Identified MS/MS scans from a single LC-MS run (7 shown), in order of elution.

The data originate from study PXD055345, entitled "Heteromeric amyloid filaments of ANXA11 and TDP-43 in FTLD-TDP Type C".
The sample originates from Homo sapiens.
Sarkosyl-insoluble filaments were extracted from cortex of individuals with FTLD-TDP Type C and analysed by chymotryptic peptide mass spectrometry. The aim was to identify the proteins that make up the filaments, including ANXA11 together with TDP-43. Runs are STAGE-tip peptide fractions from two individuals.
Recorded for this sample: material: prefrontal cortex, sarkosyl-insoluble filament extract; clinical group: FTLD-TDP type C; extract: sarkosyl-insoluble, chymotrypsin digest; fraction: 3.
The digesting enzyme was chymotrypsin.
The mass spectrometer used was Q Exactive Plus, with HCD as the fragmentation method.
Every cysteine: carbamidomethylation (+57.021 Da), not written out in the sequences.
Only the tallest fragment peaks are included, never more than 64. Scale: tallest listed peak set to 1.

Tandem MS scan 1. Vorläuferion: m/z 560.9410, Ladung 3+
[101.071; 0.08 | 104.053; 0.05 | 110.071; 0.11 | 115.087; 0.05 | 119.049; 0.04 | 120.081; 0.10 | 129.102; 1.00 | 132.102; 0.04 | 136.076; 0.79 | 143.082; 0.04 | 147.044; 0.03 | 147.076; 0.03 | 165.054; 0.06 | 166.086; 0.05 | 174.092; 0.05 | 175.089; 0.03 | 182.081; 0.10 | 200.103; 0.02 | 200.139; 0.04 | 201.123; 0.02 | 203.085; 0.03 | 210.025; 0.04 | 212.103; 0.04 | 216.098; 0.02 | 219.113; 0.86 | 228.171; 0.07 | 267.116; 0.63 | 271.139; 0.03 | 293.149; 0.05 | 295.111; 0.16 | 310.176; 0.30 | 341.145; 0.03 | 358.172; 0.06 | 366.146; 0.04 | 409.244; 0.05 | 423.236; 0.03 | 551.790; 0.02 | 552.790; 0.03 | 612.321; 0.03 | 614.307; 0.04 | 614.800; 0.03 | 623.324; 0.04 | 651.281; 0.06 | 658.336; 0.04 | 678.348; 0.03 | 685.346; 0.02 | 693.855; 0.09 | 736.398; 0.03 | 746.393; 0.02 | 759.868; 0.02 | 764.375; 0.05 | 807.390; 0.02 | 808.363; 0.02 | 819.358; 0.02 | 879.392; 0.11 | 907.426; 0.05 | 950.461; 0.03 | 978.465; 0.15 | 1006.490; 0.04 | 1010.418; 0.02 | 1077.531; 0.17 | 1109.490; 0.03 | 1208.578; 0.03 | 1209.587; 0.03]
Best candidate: YMAAQENHIDVVKY (probable)
Modifications: none | Precursor error: +2.0 ppm | Explained intensity: 40% | Backbone bonds with an ion: 5 of 13 | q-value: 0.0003 | Source protein: Ankyrin-2 (ANK2, Q01484) | Protein's organism: Homo sapiens
Fragment annotation: imm Q = 101.071 | imm M = 104.053 | imm H = 110.071 | imm Y = 136.076 | y2-NH3 2+ = 147.076 | y1 = 182.081 | a2 = 267.116 | int AAQ = 271.139 | y2-NH3 = 293.149 | b2 = 295.111 | y2 = 310.176 | b3 = 366.146 | y3 = 409.244 | y10-NH3 2+ = 614.307 | y11 2+ = 658.336 | y12-NH3 2+ = 685.346 | y12 2+ = 693.855

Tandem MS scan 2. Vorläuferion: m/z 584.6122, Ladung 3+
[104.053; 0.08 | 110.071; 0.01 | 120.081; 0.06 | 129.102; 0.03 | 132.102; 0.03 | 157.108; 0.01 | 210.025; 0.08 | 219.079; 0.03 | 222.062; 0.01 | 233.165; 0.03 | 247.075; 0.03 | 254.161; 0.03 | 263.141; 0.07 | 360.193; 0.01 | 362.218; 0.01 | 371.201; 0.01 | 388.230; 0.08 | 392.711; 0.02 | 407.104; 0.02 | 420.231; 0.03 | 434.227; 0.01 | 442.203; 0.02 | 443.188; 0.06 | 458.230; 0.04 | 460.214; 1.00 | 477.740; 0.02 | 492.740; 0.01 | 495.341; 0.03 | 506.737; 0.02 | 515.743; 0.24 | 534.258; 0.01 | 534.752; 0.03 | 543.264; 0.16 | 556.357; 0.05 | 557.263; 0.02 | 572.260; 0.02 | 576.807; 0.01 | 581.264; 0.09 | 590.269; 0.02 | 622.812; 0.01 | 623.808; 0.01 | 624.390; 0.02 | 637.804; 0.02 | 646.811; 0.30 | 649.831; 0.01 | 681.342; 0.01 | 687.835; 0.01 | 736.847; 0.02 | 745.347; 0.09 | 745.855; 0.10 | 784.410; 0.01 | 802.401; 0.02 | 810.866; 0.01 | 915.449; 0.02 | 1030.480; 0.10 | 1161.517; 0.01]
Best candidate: RTSDPRLKECMDML (probable)
Modifications: only the fixed ones | Precursor error: -1.0 ppm | Explained intensity: 58% | Backbone bonds with an ion: 5 of 13 | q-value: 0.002 | Source protein: Glutaminase kidney isoform, mitochondrial (GLS, O94925) | Protein's organism: Homo sapiens
Fragment annotation: imm M = 104.053 | y1 = 132.102 | int MD-CO = 219.079 | int MD = 247.075 | int PR = 254.161 | y2 = 263.141 | int CMD = 407.104 | b4-H2O = 442.203 | b4-NH3 = 443.188 | b4 = 460.214 | int PRLK = 495.341 | b5 = 557.263 | y10-H2O 2+ = 637.804 | y10 2+ = 646.811 | b11 2+ = 687.835 | b12 2+ = 745.347 | b12 2+ isotope = 745.855 | int PRLKEC = 784.410 | b13 2+ = 810.866

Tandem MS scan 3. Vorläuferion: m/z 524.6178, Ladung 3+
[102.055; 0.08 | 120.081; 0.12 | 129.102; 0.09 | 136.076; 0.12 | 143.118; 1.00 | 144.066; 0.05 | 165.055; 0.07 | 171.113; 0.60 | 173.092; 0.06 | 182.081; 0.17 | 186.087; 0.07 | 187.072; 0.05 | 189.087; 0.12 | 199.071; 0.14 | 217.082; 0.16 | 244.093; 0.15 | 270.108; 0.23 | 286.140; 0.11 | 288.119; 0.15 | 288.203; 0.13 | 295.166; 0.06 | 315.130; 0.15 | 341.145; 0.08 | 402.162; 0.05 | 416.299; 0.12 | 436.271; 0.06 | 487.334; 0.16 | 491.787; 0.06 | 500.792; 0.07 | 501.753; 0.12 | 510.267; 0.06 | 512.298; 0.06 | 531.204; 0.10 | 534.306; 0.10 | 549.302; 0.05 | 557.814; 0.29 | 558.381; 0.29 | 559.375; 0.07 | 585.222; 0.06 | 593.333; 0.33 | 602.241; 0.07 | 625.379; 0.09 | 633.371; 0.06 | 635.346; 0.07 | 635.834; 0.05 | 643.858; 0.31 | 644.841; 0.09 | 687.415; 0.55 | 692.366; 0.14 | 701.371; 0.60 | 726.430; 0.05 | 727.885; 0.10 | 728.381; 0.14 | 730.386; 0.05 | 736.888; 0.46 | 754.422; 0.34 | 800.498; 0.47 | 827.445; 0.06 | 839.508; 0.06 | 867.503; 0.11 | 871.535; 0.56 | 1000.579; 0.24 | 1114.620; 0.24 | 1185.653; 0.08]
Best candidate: VADTANEALEAAKRL (confident)
Modifications: none | Precursor error: +0.1 ppm | Explained intensity: 76% | Backbone bonds with an ion: 12 of 14 | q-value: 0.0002 | Source protein: Succinate--CoA ligase [GDP-forming] subunit beta, mitochondrial (SUCLG2, Q96I99) | Protein's organism: Homo sapiens
Fragment annotation: imm E = 102.055 | a2 = 143.118 | b2 = 171.113 | int TA = 173.092 | int AN = 186.087 | int AD = 187.072 | int DT-CO = 189.087 | int DT-H2O = 199.071 | int DT = 217.082 | int NE = 244.093 | int ADT-H2O = 270.108 | b3 = 286.140 | int ADT = 288.119 | y2 = 288.203 | int ANE = 315.130 | int DTAN = 402.162 | y3 = 416.299 | y8 2+ = 436.271 | y4 = 487.334 | y9-H2O 2+ = 491.787 | y9 2+ = 500.792 | y10-NH3 2+ = 549.302 | y10 2+ = 557.814 | y11 2+ = 593.333 | y12-NH3 2+ = 635.346 | y12 2+ = 643.858 | y6 = 687.415 | y13-H2O 2+ = 692.366 | y13 2+ = 701.371 | y14-H2O 2+ = 727.885 | y14-NH3 2+ = 728.381 | y14 2+ = 736.888 | y7 = 800.498 | y8 = 871.535 | y9 = 1000.579 | y10 = 1114.620 | y11 = 1185.653

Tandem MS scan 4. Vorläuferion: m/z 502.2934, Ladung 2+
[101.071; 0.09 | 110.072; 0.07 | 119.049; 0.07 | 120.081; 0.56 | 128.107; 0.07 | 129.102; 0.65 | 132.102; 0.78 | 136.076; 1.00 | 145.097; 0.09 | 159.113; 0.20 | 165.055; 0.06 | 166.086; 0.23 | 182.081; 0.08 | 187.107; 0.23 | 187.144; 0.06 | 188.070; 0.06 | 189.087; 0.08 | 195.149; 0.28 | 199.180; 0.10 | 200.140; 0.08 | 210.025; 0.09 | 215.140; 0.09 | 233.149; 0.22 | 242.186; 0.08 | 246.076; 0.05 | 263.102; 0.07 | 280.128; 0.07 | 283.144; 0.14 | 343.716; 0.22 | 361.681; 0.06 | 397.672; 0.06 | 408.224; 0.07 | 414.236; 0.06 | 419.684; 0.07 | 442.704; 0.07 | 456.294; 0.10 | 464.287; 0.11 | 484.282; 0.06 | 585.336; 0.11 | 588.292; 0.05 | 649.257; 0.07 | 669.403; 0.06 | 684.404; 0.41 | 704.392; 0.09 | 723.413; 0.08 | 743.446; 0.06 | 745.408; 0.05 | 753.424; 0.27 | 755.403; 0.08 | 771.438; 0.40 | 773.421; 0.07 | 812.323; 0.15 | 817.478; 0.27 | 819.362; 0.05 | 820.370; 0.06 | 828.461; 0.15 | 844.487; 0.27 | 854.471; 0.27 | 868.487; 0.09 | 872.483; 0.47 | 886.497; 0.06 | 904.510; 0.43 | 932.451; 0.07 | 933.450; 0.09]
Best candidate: VSIRLDSTL (confident)
Modifications: none | Precursor error: +1.3 ppm | Explained intensity: 43% | Backbone bonds with an ion: 7 of 8 | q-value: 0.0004
Fragment annotation: y1 = 132.102 | a2 = 159.113 | b2 = 187.107 | y2-H2O = 215.140 | y2 = 233.149 | b4 = 456.294 | b6 = 684.404 | y6 = 704.392 | a7 = 743.446 | b7-H2O = 753.424 | b7 = 771.438 | y7 = 817.478 | a8 = 844.487 | b8-H2O = 854.471 | b8 = 872.483 | y8-H2O = 886.497 | y8 = 904.510

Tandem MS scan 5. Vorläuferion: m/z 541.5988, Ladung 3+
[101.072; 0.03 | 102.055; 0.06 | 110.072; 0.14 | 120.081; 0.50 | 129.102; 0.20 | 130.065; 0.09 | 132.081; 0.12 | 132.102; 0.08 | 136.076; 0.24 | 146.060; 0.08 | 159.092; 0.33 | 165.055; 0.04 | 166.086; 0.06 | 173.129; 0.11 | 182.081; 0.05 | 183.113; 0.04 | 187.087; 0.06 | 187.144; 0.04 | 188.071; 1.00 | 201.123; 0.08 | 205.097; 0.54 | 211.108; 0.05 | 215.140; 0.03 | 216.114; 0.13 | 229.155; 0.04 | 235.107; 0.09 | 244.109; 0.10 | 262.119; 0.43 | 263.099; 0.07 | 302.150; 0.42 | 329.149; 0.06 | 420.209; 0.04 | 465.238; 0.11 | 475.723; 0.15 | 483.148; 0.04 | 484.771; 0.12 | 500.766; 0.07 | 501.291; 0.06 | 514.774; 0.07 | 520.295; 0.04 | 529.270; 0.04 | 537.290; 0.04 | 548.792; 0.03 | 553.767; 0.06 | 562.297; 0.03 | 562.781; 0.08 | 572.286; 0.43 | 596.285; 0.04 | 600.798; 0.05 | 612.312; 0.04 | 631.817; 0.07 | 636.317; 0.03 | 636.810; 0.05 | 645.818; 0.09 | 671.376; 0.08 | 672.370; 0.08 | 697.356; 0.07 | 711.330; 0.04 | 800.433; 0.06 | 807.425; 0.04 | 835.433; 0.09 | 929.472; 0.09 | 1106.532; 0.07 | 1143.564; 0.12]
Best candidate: IKRSDAEEVDFAGW (confident)
Modifications: none | Precursor error: +0.6 ppm | Explained intensity: 40% | Backbone bonds with an ion: 8 of 13 | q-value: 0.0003 | Source protein: Dual specificity mitogen-activated protein kinase kinase 1 (MAP2K1, Q02750) | Protein's organism: Homo sapiens
Fragment annotation: imm E = 102.055 | imm F = 120.081 | imm W = 159.092 | y1-H2O = 187.087 | y1 = 205.097 | y2-H2O = 244.109 | y2 = 262.119 | b8 2+ = 465.238 | b9 2+ = 514.774 | b10 2+ = 572.286 | b11-H2O 2+ = 636.810 | b11 2+ = 645.818 | b6 = 671.376 | b7 = 800.433 | b8 = 929.472 | b10 = 1143.564

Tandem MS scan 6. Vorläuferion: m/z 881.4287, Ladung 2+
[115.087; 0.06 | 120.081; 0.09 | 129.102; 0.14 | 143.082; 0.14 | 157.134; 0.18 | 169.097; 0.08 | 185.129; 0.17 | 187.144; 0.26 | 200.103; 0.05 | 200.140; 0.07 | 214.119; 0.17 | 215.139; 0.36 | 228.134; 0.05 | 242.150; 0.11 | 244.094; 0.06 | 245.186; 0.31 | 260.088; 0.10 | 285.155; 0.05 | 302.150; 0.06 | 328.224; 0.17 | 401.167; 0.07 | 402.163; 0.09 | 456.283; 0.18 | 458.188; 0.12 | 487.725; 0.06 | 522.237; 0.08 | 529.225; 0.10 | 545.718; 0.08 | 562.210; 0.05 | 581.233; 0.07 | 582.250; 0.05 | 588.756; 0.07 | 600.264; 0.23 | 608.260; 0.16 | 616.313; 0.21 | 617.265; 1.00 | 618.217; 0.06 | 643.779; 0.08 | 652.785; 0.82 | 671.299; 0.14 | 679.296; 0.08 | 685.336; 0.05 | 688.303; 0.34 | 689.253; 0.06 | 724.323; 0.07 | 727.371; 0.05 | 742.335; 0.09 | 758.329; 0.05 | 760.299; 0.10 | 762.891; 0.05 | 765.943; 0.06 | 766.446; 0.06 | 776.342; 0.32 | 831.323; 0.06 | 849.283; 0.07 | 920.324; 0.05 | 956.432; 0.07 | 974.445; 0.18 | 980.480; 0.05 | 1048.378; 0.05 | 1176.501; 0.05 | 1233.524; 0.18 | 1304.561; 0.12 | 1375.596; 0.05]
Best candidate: TILQCCPTSDGAAAAIL (confident)
Modifications: only the fixed ones | Precursor error: -0.5 ppm | Explained intensity: 38% | Backbone bonds with an ion: 11 of 16 | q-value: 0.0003 | Source protein: Sterol carrier protein 2 (SCP2, P22307) | Protein's organism: Homo sapiens
Fragment annotation: a2 = 187.144 | int GAA = 200.103 | int AAA = 214.119 | b2 = 215.139 | int DGA = 244.094 | y2 = 245.186 | int SDG = 260.088 | int AAAA = 285.155 | b3 = 328.224 | int PTSD = 401.167 | b4 = 456.283 | int PTSDG = 458.188 | int PTSDGA = 529.225 | int LQCC = 562.210 | b5 = 616.313 | b6-H2O = 758.329 | b6 = 776.342 | b8-H2O = 956.432 | b8 = 974.445 | b10 = 1176.501 | b11 = 1233.524 | b12 = 1304.561 | b13 = 1375.596

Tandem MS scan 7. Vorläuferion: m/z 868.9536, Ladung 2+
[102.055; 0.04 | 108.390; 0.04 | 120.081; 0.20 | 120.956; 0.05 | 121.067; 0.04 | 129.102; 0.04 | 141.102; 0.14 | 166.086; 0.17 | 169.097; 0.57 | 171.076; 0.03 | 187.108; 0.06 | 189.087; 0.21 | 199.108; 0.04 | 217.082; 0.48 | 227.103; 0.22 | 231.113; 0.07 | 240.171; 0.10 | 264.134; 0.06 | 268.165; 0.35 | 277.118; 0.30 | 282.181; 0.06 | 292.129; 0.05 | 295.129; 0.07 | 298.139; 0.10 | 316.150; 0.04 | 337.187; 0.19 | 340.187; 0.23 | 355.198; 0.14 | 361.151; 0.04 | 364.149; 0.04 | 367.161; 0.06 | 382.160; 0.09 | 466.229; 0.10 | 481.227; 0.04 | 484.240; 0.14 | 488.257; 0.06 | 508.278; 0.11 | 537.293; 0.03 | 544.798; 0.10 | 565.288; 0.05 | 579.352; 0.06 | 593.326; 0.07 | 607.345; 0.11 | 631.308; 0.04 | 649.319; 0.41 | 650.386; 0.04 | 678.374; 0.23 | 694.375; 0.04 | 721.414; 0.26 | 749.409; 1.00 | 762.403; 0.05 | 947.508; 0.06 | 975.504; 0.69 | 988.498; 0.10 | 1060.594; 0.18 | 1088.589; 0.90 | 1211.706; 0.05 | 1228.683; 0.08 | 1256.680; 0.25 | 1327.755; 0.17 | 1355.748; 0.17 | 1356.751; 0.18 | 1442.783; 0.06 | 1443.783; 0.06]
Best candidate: RFNFLAPELPAVSEF (confident)
Modifications: none | Precursor error: -0.4 ppm | Explained intensity: 89% | Backbone bonds with an ion: 10 of 14 | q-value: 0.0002 | Source protein: Trifunctional enzyme subunit beta, mitochondrial (HADHB, P55084) | Protein's organism: Homo sapiens
Fragment annotation: imm E = 102.055 | imm F = 120.081 | int AP-CO = 141.102 | y1 = 166.086 | int AP = 169.097 | int VS = 187.108 | int SE-CO = 189.087 | int PE-CO = 199.108 | int SE = 217.082 | int PE = 227.103 | int PAV = 268.165 | y2-H2O = 277.118 | int LAP = 282.181 | y2 = 295.129 | int APE = 298.139 | int VSE = 316.150 | int PEL = 340.187 | int PAVS = 355.198 | y3-H2O = 364.149 | y3 = 382.160 | y4 = 481.227 | int PAVSE = 484.240 | b8 2+ = 488.257 | int PELPA = 508.278 | a4 = 537.293 | b9 2+ = 544.798 | b4 = 565.288 | b10 2+ = 593.326 | int PELPAV = 607.345 | y6-H2O = 631.308 | y6 = 649.319 | b5 = 678.374 | a6 = 721.414 | b6 = 749.409 | y7 = 762.403 | a8 = 947.508 | b8 = 975.504 | y9 = 988.498 | a9 = 1060.594 | b9 = 1088.589 | a11 = 1228.683 | b11 = 1256.680 | a12 = 1327.755 | b12 = 1355.748 | b12 isotope = 1356.751 | b13 = 1442.783 | b13 isotope = 1443.783